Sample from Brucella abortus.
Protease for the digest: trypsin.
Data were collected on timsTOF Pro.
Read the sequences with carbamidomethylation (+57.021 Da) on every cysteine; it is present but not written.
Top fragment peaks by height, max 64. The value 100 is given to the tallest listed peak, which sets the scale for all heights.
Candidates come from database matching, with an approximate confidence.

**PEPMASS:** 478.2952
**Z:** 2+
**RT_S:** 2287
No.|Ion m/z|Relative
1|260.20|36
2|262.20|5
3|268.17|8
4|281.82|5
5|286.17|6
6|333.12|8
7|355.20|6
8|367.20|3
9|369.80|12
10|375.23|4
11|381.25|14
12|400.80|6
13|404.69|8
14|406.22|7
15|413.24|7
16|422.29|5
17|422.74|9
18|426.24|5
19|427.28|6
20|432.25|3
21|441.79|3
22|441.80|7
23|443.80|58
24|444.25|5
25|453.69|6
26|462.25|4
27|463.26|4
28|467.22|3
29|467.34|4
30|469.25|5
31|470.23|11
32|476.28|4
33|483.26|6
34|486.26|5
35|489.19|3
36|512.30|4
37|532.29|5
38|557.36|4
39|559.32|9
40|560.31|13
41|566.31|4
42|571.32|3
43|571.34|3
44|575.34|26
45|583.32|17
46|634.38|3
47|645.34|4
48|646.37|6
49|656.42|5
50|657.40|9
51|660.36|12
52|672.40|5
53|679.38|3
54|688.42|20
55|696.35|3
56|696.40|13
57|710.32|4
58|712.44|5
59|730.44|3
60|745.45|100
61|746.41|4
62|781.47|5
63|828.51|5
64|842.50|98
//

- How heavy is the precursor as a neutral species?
  The neutral mass is 954.576 Da, from (m/z − 1.00728) × 2.

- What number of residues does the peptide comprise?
  9 residues in total.

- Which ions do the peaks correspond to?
  260.20 (y(2) +LK); 462.25 (y(4) +SD); 575.34 (y(5) +I); 688.42 (y(6) +L); 745.45 (y(7) +G); 842.50 (y(8) +P); 268.17 (b(3) +LPG); 381.25 (b(4) +L); 696.40 (b(7) +ISD); 413.24 (y(8)-NH3^2)

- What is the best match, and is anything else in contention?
  LPGLISDLK
Reliability: 0.99

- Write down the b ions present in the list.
  b3, b4 and b7.

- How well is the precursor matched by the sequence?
  The error is +0.9 ppm, given a calculated m/z of 478.2948.

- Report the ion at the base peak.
  The signal at m/z 745.45 is annotated y(7): the last 7 residues (GLISDLK), charge 1+.

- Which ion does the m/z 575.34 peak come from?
  m/z 575.34, ion y(5), the last 5 residues (ISDLK), charge 1+.